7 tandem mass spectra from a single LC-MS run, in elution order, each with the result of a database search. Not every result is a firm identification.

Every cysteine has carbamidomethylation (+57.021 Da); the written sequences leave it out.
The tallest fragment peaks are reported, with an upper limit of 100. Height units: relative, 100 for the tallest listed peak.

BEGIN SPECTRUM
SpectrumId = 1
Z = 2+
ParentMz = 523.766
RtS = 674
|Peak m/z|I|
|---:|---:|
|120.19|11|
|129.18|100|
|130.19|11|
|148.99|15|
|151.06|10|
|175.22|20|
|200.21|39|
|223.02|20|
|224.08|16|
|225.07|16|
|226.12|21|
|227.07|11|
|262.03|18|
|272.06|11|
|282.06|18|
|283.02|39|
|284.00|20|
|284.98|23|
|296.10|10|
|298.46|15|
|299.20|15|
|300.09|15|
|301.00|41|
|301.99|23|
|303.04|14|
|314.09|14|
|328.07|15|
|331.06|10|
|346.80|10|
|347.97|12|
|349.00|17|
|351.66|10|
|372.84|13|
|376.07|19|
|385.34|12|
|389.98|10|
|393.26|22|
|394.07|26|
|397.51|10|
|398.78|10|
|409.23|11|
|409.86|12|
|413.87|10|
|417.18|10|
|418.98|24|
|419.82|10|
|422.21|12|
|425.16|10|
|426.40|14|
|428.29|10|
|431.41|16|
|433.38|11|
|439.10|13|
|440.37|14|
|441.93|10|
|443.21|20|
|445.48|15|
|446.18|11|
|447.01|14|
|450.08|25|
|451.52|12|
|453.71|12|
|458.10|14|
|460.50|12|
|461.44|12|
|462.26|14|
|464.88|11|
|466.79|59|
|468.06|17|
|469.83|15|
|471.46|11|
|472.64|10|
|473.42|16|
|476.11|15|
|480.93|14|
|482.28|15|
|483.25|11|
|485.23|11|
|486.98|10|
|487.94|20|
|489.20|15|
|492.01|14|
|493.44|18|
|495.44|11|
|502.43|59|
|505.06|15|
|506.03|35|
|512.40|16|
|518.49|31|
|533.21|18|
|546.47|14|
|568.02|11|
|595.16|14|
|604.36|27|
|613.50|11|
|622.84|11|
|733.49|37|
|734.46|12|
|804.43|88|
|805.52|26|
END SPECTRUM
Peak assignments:
y1 +R 175.22
y4 +AES 462.26
y5 +A 533.21
y6 +A 604.36
y7 +E 733.49
y8 +A 804.43
y9^2 +K 466.79
b3 +[+43.0058]-AKA 314.09
b4 +E 443.21
b2-17 226.12
b4-18 425.16
y7 isotope 734.46
y8 isotope 805.52
Suggested sequence: [+43.0058]-AKAEAAAESR 0.80

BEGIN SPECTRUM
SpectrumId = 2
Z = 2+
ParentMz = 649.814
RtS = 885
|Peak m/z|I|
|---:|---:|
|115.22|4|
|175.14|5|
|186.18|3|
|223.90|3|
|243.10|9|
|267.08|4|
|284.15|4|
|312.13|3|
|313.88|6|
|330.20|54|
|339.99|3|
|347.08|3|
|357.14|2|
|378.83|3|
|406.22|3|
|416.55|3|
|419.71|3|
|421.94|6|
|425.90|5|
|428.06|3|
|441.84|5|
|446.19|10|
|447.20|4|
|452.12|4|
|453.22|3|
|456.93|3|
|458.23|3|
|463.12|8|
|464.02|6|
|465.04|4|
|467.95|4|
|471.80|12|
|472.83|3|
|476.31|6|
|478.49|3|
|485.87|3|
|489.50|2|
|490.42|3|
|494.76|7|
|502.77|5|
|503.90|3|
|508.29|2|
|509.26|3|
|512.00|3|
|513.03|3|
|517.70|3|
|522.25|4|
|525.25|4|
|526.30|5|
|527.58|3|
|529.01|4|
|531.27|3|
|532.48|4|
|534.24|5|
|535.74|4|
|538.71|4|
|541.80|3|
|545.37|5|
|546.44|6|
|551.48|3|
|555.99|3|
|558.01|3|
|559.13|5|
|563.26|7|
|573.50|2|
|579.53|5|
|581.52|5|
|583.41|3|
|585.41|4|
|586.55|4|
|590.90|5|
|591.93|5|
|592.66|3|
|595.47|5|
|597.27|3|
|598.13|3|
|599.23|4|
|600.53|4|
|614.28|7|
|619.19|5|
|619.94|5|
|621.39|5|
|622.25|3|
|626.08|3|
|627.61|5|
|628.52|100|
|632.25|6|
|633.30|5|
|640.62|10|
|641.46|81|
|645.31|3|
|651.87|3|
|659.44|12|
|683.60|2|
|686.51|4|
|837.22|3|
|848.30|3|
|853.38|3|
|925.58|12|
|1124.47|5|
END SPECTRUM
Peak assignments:
y1 +R 175.14
y4 +PSS 446.19
y6 +GR 659.44
y6^2 330.20
y9^2 +PAD 471.80
b2 +[+43.0058]-AA 186.18
b3 +G 243.10
b4 +N 357.14
b6 +PA 525.25
b9 +DGR 853.38
b12 +PSS 1124.47
y9-17 925.58
b6-17 508.29
y9-18^2 or y9-17^2 463.12
p-18^2 640.62
y4 isotope 447.20
Suggested sequence: [+43.0058]-AAGNPADGRPSSR 0.75

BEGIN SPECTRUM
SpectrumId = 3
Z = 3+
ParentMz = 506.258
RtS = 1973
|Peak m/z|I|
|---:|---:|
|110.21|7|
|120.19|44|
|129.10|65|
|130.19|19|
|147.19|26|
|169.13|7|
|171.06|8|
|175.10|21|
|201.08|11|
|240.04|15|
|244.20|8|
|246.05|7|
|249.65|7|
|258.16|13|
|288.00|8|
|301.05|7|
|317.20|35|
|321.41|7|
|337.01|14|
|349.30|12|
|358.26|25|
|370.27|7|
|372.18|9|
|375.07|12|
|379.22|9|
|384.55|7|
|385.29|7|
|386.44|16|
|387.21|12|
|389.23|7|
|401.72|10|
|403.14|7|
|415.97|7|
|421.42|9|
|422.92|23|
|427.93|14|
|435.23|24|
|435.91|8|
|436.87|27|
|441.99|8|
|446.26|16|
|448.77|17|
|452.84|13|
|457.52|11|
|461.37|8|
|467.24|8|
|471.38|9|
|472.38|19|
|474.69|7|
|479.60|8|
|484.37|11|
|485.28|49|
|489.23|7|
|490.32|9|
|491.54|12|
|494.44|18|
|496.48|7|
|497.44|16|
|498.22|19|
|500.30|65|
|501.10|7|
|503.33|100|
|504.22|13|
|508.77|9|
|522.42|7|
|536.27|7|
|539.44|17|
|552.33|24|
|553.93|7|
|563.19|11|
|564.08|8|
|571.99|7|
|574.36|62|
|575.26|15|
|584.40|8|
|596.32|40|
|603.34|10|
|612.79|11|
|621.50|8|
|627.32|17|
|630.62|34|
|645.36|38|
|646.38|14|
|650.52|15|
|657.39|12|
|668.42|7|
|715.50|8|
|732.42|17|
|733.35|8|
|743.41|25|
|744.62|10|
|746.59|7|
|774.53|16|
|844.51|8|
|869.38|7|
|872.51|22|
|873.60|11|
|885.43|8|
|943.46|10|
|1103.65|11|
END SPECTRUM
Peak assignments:
y1 +R 175.10
y2 +A 246.05
y3 +A 317.20
y4 +E 446.26
y5 +G 503.33
y6 +A 574.36
y7 +A 645.36
y8 +E 774.53
y9^2 +F 461.37
b6 596.32
b7 +F 743.41
b7^2 372.18
b8 +E 872.51
b8^2 436.87
b9 +A 943.46
b9^2 472.38
b11^2 +AG 536.27
y5-18 485.28
b8-18^2 427.93
b13-18^2 or y7-18 627.32
p-18^3 500.30
immonium F 120.19
y5 isotope 504.22
y6 isotope 575.26
y7 isotope 646.38
b8 isotope 873.60
Suggested sequence: VRAPN[+0.9840]GFEAAGEAAR 0.85
Bonds covered: 9 of 14; From protein: YicC family protein (KEC54_11470, A0AAX3WPE8)

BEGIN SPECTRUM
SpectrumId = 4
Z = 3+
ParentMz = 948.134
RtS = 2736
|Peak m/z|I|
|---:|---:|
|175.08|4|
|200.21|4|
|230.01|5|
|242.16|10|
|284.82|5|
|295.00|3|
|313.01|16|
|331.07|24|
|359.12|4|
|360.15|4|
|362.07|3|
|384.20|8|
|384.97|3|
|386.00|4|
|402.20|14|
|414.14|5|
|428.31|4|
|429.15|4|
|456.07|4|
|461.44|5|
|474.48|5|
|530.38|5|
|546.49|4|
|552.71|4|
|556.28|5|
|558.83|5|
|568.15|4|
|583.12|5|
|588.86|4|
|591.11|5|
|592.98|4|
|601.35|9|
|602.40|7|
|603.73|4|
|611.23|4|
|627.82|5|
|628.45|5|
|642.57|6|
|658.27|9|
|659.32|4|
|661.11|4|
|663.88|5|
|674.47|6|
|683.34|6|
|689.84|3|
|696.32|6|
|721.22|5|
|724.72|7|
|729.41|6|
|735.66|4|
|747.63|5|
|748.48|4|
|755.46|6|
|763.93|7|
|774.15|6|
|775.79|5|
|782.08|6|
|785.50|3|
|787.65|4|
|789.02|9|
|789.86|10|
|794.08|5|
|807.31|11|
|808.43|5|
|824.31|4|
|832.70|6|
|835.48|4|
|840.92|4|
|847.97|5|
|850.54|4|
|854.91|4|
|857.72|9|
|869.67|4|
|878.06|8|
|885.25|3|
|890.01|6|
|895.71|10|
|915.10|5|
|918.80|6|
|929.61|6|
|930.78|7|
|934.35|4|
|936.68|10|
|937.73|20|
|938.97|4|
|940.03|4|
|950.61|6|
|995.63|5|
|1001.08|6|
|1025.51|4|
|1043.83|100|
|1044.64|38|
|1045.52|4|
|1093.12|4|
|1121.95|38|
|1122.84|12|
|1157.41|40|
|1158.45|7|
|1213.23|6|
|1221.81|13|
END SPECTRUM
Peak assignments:
y1 +R 175.08
y14^2 789.02
y17^2 +LLA 937.73
y19^2 +PD 1043.83
y21^2 +GV 1121.95
y22^2 +A 1157.41
b3 +[+43.0058]-GTE 331.07
b4 +A 402.20
b5 +Q 530.38
b6 +A 601.35
b7 +G 658.27
b3-18 313.01
b7 isotope 659.32
Suggested sequence: [+43.0058]-GTEAQAGVPDLLAPHSESTQSTHRPGR 0.85
Bonds covered: 9 of 26

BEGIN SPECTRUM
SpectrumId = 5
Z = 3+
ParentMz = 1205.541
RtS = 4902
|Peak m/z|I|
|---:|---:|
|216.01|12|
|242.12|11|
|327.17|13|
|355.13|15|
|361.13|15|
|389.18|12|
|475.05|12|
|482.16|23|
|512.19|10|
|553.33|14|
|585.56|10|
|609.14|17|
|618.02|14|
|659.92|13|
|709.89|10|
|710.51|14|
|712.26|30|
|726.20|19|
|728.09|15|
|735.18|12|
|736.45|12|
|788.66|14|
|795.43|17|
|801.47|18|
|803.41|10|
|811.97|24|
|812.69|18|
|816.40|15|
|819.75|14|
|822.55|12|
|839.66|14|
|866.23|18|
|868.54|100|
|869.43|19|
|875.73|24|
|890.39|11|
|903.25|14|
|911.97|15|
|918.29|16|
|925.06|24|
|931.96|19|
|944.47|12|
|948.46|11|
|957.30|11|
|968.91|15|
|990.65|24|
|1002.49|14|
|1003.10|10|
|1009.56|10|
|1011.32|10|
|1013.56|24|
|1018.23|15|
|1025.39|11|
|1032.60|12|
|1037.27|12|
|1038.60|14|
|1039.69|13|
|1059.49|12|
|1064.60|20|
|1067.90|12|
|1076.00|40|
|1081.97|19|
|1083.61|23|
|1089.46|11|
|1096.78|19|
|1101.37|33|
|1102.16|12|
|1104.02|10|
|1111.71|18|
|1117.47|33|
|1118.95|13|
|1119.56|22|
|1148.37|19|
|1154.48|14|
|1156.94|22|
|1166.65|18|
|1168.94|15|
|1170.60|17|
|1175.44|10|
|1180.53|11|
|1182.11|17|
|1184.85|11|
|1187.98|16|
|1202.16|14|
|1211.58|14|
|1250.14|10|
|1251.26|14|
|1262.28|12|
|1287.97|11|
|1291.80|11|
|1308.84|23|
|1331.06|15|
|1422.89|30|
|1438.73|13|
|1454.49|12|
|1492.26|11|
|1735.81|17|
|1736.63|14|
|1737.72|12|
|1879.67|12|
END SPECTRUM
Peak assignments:
y4 482.16
y6^2 +GN 327.17
y7 +G 710.51
y9 +YE 1002.49
y10 +D 1117.47
y16 1735.81
y16^2 868.54
y17^2 +L 925.06
y20^2 +STE 1083.61
b17 1879.67
y16 isotope 1736.63
Suggested sequence: FGADPYHTGFQLDSTELPTN[+0.9840]GFTDYEGGNLGHR 0.85
Bonds covered: 8 of 32; From protein: Glutamine synthetase (glnA, A0A1S1P5A7)

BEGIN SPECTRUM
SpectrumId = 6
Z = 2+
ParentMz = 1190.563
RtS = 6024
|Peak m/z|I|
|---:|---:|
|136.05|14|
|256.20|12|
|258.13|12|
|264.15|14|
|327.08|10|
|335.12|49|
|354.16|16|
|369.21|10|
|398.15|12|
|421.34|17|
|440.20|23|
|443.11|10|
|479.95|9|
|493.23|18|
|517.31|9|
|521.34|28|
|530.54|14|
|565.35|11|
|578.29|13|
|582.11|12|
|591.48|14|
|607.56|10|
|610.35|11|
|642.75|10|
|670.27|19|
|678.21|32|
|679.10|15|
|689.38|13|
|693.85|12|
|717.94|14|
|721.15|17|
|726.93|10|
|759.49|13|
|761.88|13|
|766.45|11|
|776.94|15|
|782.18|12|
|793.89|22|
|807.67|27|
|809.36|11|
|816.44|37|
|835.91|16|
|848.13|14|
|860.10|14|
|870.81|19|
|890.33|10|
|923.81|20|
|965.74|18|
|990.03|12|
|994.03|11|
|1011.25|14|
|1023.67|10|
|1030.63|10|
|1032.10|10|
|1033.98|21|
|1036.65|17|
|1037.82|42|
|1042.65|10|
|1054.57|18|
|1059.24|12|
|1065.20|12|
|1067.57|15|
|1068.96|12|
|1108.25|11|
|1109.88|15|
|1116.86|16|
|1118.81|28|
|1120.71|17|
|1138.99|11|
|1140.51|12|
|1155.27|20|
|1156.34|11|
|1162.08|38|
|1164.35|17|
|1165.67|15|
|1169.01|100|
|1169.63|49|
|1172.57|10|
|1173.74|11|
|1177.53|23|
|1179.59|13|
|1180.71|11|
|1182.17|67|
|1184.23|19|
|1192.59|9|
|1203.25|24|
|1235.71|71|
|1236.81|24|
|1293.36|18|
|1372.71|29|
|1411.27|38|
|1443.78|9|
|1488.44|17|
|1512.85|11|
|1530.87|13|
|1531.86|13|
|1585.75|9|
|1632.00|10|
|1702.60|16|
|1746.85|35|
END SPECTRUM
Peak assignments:
y3 +FVR 421.34
y5 +GE 607.56
y6 +A 678.21
y10 1120.71
y11 +D 1235.71
y12 +H 1372.71
y14 +GT 1530.87
y15 +T 1632.00
y15^2 816.44
y16 +D 1746.85
y18^2 +WL 1023.67
y19^2 +A 1059.24
b2 +[+43.0058]-GY 264.15
b3 +A 335.12
b4 +W 521.34
y2-18 256.20
a4 493.23
y7 or y15-18^2 807.67
immonium Y 136.05
y6 isotope 679.10
y11 isotope 1236.81
y14 isotope 1531.86
Suggested sequence: [+43.0058]-GYAWLDTGTHDSLLEAGEFVR 0.85
Bonds covered: 12 of 20

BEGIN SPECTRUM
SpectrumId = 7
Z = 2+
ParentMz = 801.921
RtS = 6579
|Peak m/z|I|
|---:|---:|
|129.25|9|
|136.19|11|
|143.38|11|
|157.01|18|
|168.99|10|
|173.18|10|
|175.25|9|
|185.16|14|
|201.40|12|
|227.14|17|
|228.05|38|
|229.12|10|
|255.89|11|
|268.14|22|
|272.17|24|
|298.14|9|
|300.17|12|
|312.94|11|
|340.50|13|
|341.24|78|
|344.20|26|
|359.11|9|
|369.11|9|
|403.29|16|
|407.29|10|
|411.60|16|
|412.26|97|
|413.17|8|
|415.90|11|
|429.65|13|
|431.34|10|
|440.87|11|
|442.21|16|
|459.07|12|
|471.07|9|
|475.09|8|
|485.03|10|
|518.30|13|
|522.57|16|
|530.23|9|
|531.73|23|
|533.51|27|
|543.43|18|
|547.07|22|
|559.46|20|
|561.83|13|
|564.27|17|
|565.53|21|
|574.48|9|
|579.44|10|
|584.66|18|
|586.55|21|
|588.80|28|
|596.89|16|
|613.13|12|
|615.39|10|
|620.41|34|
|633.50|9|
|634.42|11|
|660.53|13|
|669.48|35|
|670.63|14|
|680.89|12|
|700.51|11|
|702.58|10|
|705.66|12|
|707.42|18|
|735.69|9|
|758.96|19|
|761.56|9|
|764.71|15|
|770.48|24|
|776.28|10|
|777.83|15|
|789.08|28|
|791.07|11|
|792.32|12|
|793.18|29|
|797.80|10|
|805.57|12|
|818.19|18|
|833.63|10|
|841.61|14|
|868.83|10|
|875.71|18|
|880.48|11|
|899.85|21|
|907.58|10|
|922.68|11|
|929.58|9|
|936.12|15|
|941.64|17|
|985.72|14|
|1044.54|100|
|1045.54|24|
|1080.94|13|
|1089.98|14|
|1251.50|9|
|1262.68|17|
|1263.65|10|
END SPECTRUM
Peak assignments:
y1 +R 175.25
y5 634.42
y9 1044.54
y11 +AF 1262.68
b1 +[+43.0058]-L 157.01
b2 +A 228.05
b3 +I 341.24
b4 +A 412.26
b5 +F 559.46
b8-18 880.48
a1 129.25
p-18^2 793.18
b4 isotope 413.17
y9 isotope 1045.54
y11 isotope 1263.65
Suggested sequence: [+43.0058]-LAIAFPEIAEMQAR 0.90
Bonds covered: 7 of 13

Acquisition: Organism(s): Methylorubrum extorquens PA1. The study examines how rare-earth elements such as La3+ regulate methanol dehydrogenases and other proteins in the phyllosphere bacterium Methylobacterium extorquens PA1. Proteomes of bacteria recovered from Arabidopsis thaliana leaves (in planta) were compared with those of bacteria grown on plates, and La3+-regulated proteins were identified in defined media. Recorded for this sample: strain: PA1; material: bacterial cells. Proteolytic enzyme: trypsin. Instrument = Orbitrap Fusion; fragmentation = HCD. MS2 resolution: low (0.5 m/z tolerance).